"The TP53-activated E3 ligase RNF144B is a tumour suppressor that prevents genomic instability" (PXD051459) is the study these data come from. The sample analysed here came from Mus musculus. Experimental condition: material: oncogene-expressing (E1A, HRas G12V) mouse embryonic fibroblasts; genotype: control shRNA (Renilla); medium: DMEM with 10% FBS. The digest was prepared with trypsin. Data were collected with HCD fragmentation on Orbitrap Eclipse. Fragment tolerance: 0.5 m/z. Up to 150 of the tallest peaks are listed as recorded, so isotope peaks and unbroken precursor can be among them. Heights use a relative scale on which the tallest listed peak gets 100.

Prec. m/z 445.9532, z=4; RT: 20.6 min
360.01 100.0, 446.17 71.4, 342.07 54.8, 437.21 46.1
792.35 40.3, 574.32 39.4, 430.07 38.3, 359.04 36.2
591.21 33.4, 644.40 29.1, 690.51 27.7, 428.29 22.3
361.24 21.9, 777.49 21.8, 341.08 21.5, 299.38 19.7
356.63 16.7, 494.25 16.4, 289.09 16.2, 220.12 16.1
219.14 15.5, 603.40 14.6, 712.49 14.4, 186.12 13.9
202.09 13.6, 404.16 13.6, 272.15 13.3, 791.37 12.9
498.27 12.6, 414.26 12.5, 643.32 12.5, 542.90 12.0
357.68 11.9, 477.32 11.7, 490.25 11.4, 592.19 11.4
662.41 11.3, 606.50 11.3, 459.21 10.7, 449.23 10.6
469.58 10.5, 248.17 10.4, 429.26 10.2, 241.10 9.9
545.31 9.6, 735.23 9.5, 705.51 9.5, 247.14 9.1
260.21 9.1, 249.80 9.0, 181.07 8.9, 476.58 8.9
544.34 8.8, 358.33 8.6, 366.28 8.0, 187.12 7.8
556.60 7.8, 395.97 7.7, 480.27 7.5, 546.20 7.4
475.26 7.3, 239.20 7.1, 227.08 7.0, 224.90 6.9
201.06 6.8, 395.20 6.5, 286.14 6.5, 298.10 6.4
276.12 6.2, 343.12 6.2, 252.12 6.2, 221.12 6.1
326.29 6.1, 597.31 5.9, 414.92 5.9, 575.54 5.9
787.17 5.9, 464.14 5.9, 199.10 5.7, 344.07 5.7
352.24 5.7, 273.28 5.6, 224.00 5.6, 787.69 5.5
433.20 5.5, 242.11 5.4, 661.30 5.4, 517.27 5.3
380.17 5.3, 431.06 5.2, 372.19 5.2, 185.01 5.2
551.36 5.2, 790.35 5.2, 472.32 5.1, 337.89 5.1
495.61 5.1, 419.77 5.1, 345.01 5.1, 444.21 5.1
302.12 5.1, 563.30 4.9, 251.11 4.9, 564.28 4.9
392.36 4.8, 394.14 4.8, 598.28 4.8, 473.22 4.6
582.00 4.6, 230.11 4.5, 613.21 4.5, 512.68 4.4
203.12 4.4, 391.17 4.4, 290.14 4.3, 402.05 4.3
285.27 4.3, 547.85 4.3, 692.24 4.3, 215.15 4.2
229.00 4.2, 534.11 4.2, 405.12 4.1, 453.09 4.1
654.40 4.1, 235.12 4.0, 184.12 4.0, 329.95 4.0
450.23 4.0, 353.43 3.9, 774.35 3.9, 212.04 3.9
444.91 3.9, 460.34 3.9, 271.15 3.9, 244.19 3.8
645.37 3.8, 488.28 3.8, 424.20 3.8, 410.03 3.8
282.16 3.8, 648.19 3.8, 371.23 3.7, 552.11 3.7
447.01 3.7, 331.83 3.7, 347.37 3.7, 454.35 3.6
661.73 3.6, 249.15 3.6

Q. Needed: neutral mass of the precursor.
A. Evaluating 4 × (m/z − 1.00728) gives 1779.784 Da.

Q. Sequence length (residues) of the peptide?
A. Length: 15 residues.

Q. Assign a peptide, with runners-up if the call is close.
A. EDLHNANDC(+57.02)DVHTLK (confidence 99%)

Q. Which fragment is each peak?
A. 260.21 (y2), 498.27 (y4), 299.38 (y5(2+)), 437.21 (y7(2+)), 494.25 (y8(2+)), 248.17 (b4(2+)), 591.21 (b5-18), 712.49 (y6 or y12(2+)), 592.19 (b5-18 13C)